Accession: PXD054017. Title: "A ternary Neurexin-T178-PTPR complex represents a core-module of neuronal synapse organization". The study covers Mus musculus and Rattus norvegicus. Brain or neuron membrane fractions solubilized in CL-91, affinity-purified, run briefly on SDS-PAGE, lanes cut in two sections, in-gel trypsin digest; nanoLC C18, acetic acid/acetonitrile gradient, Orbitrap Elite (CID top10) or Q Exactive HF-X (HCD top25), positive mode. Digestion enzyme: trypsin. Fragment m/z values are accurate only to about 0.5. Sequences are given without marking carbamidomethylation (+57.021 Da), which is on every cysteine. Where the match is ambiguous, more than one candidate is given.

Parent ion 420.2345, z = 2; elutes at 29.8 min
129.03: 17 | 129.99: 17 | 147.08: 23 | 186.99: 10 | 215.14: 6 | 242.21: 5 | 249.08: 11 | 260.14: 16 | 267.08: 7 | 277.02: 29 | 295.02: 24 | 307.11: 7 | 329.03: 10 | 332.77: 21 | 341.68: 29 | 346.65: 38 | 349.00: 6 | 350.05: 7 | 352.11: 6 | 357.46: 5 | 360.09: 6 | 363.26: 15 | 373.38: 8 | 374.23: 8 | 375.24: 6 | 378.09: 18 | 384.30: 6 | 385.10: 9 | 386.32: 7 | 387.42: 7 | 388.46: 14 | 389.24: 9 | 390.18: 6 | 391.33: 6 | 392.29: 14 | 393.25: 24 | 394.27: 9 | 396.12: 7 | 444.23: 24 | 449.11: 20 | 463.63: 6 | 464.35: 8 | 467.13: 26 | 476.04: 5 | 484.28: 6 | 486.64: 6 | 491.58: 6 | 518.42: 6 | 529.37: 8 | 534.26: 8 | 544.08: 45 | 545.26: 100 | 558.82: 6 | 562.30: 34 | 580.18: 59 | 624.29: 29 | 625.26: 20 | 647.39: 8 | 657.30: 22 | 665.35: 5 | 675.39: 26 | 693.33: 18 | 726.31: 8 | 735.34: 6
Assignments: -
Sequences that fit: no peptide assigned
Observed mass: 838.454 Da